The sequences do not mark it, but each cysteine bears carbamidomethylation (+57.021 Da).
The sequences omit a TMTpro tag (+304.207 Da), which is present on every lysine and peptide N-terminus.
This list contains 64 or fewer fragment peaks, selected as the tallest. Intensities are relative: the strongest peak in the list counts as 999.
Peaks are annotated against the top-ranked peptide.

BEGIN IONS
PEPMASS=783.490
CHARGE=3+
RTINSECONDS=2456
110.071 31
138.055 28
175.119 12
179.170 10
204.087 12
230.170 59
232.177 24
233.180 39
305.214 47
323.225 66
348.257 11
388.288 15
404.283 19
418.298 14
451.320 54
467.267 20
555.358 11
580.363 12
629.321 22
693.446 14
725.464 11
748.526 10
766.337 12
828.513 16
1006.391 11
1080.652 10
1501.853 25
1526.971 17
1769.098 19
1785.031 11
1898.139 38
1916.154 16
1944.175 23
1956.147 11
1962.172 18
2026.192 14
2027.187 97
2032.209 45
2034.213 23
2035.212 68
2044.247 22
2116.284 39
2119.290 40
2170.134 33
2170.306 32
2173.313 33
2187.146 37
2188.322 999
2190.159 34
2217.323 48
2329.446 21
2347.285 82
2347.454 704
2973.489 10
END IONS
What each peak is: 451.320 = y1 +K; 580.363 = y2 +E; 693.446 = y3 +L; 404.283 = b1 +V; 1526.971 = b5; 828.513 = b6²⁺ +E; 1769.098 = b7 +L; 1898.139 = b8 +E; 467.267 = y5-H2O²⁺; 305.214 = whole tag
Top hit: VKEKEELEK
P(correct): 90%
Close rivals: none close
Modifications: only the fixed ones
Monoisotopic mass: 2347.4469 Da
Cleavages seen: 5 of 8
Precursor neutral mass: 2347.448 Da

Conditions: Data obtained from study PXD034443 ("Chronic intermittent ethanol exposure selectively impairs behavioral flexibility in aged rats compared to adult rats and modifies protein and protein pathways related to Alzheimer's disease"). Sample organism: Rattus norvegicus. Protein cleavage by trypsin. Instrument used: Q Exactive HF.